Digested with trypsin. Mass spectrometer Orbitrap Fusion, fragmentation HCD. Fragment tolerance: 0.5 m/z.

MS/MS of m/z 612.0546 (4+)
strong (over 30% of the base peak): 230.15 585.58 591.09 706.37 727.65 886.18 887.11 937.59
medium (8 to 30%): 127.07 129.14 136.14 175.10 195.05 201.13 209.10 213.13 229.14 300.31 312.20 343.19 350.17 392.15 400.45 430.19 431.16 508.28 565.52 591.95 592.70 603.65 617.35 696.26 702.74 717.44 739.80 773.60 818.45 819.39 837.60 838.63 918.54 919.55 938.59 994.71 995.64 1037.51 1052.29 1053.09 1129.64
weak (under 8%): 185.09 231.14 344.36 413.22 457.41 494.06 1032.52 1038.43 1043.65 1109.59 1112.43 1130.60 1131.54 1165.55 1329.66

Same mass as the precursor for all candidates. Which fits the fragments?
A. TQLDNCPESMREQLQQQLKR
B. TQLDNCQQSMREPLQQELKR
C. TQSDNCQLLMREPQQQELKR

Answer: A, TQLDNCPESMREQLQQQLKR.

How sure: very high, 99%
Fragment assignments:
175.10	y1
213.13	b2-NH3
230.15	b2
343.19	b3
430.19	a4
457.41	y7²⁺
591.09	y14³⁺
702.74	b12²⁺
837.60	y13²⁺
886.18	y14²⁺
937.59	y15²⁺
994.71	y16²⁺
1052.29	y17²⁺